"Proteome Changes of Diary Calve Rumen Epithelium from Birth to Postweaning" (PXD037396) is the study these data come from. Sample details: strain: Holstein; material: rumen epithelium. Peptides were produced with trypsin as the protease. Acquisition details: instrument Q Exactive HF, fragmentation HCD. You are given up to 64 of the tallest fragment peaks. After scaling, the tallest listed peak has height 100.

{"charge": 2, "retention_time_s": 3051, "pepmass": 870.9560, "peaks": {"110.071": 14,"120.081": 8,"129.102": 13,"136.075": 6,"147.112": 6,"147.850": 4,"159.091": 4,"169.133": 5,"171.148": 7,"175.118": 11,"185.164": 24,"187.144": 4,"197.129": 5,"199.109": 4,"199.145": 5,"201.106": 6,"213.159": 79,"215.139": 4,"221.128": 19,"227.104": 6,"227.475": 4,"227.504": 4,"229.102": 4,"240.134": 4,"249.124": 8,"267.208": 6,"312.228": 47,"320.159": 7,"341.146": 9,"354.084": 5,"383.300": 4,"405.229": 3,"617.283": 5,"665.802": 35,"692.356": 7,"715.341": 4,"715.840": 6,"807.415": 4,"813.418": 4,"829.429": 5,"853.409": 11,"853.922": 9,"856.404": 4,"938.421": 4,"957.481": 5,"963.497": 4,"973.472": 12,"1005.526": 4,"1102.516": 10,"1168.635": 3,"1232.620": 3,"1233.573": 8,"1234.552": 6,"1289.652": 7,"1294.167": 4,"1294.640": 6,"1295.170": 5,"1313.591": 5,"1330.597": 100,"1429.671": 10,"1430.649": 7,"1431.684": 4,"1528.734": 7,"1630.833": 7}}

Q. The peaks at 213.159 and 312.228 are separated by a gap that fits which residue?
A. The step is 99.069; valine (V) has residue mass 99.068 and matches it.

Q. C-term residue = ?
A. It is arginine (R).

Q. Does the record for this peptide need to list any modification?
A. No modification to report.

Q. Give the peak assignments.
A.
175.118	y1
692.356	y5
829.429	y6
973.472	y8
1102.516	y9
1233.573	y10
617.283	y10^2
1330.597	y11
665.802	y11^2
1429.671	y12
715.341	y12^2
1528.734	y13
213.159	b2
312.228	b3
1313.591	y11-NH3
185.164	a2
169.133	int. VP-CO
171.148	int. VV-CO
197.129	int. VP
199.145	int. VV
201.106	int. PM-CO
229.102	int. PM
110.071	immonium H
159.091	immonium W
715.840	y12^2 13C

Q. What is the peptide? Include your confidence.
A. VLVVPMEGSHWLSMR 0.90

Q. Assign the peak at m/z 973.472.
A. It is y8 at m/z 973.472: the last 8 residues (GSHWLSMR), charge 1+.

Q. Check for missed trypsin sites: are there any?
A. No site was missed.

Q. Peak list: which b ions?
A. b2 and b3.